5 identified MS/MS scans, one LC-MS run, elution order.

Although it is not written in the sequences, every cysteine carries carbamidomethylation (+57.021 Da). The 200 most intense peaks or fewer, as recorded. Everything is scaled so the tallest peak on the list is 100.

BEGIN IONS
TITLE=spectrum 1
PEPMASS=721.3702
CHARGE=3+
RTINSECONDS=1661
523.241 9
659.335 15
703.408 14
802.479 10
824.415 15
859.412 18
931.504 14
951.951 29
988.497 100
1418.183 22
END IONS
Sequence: SVAEQTKDEDKEVLQSDIK 0.90
Theoretical neutral mass: 2161.0750 Da
Measured neutral mass: 2161.089 Da
Peak annotations:
659.335	y17³⁺
703.408	y6
802.479	y7
824.415	y14²⁺
859.412	b8
931.504	y8
951.951	b17²⁺
988.497	y17²⁺

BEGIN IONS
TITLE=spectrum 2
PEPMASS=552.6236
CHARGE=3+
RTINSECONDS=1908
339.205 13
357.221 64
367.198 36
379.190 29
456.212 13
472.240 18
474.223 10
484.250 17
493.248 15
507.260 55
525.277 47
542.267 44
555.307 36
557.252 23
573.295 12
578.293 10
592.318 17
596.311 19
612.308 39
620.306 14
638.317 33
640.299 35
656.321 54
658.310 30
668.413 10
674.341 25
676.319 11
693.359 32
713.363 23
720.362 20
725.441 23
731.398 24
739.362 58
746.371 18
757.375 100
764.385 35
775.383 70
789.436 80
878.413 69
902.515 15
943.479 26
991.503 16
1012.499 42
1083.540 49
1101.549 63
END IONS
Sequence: VPSSTTTTPASAPTPAAV 0.90
Theoretical neutral mass: 1654.8414 Da
Measured neutral mass: 1654.849 Da
Peak annotations:
339.205	y4-H2O
357.221	y4
367.198	APTP internal
472.240	b5
474.223	PSSTT internal
555.307	y6
573.295	b6
656.321	b7-H2O
674.341	b7
757.375	b8-H2O
775.383	b8
943.479	b10
1012.499	b11-H2O
1083.540	b12-H2O
1101.549	b12

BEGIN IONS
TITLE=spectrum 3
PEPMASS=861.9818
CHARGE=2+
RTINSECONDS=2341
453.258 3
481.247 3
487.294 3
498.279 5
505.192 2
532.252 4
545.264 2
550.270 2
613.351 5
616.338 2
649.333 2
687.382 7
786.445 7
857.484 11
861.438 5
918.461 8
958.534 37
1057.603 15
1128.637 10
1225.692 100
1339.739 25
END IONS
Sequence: VVGQNPAVTAVAEAIQR 0.99
Theoretical neutral mass: 1721.9424 Da
Measured neutral mass: 1721.949 Da
Peak annotations:
481.247	b5-NH3
487.294	y4
613.351	y12²⁺
616.338	y5
649.333	b7-NH3
687.382	y6
786.445	y7
857.484	y8
958.534	y9
1057.603	y10
1128.637	y11
1225.692	y12
1339.739	y13

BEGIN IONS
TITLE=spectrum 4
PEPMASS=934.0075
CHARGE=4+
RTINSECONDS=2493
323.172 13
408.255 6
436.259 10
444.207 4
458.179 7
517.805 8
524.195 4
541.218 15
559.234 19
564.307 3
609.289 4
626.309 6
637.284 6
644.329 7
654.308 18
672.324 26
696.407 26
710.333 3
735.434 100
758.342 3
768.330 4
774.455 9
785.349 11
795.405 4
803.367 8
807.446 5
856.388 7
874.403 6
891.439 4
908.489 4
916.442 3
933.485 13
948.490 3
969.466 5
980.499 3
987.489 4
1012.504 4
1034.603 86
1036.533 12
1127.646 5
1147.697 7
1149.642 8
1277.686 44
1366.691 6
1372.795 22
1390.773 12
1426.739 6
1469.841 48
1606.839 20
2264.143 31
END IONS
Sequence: LTWEQSELPVSRPEEIQIQPPQLPLQPQQPVK 0.90
Theoretical neutral mass: 3731.9887 Da
Measured neutral mass: 3732.001 Da
Peak annotations:
323.172	QPP internal
436.259	IQPP internal
517.805	y9²⁺
696.407	y6
735.434	y13²⁺
807.446	y7-NH3
856.388	b7-H2O
874.403	b7
891.439	b15²⁺
969.466	b8-H2O
987.489	b8
1034.603	y9
1147.697	y10
1372.795	y12
1426.739	b12
1469.841	y13
2264.143	b19

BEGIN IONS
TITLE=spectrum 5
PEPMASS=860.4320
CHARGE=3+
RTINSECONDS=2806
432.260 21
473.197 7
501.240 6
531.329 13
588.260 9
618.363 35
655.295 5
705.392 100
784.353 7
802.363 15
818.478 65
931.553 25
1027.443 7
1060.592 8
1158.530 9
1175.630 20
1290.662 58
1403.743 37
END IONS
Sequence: DSVGSAADVSSSILDDELLSSVSAVR 0.90
Theoretical neutral mass: 2578.2610 Da
Measured neutral mass: 2578.274 Da
Peak annotations:
432.260	y4
531.329	y5
588.260	b7
618.363	y6
705.392	y7
784.353	b9-H2O
802.363	b9
818.478	y8
931.553	y9
1060.592	y10
1158.530	b13-H2O
1175.630	y11
1290.662	y12
1403.743	y13

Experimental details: Origin (species): Arabidopsis thaliana. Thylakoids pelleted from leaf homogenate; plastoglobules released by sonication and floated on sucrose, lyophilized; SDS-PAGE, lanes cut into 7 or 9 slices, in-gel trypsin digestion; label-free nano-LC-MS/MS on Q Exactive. For digestion, trypsin was used. Data were collected on Q Exactive.